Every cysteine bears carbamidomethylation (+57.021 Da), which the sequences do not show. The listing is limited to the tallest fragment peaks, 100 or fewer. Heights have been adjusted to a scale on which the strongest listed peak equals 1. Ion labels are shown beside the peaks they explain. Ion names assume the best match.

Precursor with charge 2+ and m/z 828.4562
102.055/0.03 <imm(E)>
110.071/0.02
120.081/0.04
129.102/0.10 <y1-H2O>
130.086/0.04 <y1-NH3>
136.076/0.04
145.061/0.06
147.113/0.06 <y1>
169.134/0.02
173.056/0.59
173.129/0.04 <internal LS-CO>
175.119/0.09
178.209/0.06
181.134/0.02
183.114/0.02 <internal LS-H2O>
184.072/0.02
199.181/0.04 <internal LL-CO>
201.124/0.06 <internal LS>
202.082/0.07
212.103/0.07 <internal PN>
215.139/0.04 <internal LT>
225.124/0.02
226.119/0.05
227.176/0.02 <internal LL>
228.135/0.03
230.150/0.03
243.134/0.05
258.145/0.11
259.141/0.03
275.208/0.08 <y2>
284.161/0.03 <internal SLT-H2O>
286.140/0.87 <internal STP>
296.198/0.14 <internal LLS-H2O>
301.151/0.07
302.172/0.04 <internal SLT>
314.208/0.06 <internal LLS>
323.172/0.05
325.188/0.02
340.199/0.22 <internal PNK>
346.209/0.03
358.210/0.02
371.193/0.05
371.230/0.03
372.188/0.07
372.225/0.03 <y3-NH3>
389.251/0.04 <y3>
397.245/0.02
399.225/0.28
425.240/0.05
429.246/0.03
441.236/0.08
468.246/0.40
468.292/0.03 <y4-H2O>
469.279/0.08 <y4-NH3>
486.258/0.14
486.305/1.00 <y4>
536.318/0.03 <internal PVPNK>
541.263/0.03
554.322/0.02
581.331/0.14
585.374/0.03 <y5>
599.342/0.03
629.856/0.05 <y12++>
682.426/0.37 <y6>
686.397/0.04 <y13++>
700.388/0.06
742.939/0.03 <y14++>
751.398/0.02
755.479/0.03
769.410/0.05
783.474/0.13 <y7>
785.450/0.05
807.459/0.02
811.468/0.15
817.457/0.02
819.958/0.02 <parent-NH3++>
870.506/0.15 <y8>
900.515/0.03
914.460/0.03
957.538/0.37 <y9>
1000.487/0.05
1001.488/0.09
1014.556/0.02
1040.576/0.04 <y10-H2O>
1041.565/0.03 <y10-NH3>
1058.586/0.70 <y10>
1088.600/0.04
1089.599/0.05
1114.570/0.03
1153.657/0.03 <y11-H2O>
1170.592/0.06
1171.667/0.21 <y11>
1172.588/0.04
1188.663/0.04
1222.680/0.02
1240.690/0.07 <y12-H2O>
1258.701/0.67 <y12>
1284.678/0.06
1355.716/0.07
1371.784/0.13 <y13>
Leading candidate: (+42.01)-ELLSLTSSTPVPNKK
P(correct): 90%
Monoisotopic mass: 1654.9142 Da; Precursor mass error: -9.8 ppm; Cleavages seen: 14 of 14; Measured neutral mass: 1654.898 Da; Stretches of unproven order: none

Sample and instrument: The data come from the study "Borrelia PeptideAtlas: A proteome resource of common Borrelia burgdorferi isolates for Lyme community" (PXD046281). Species sampled: Borreliella burgdorferi. Experimental condition: run type: fraction series; strain: B31-5A4; extract: total proteome, high pH reversed-phase fractionation; fraction: fraction 9.